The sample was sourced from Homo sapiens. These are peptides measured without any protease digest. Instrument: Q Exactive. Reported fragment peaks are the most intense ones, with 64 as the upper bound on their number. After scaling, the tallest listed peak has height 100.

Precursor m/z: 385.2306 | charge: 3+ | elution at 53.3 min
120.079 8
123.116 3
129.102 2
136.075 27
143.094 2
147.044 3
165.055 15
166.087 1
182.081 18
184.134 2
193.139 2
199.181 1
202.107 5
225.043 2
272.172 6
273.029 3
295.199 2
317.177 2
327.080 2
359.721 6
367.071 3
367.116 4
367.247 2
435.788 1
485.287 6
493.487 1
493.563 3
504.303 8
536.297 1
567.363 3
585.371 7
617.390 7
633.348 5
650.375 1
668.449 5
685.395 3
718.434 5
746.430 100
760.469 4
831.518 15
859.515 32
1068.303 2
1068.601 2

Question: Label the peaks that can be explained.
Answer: immonium Y at 136.075, y1+ at 182.081, b3+ at 367.247, b4+ at 504.303, int(RHLE) at 536.297, b5+ at 617.390, int(PRHLE) at 633.348, y5+ at 650.375, a6+ at 718.434, b6+ at 746.430, a7+ at 831.518, b7+ at 859.515

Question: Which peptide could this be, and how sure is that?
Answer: LPRHLEIIY (confidence 99%)

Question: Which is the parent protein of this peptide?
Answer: Glycogen phosphorylase, brain form (PYGB, P11216), residues 397 to 405 (shared; other genes: 1).

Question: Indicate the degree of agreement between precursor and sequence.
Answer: The expected m/z is 385.2291, making the error +3.8 ppm.

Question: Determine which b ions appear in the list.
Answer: b3, b4, b5, b6 and b7.

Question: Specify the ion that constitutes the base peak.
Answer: The peak at m/z 746.430 is the ion b6+, which here means the first 6 residues (LPRHLE), charge 1+.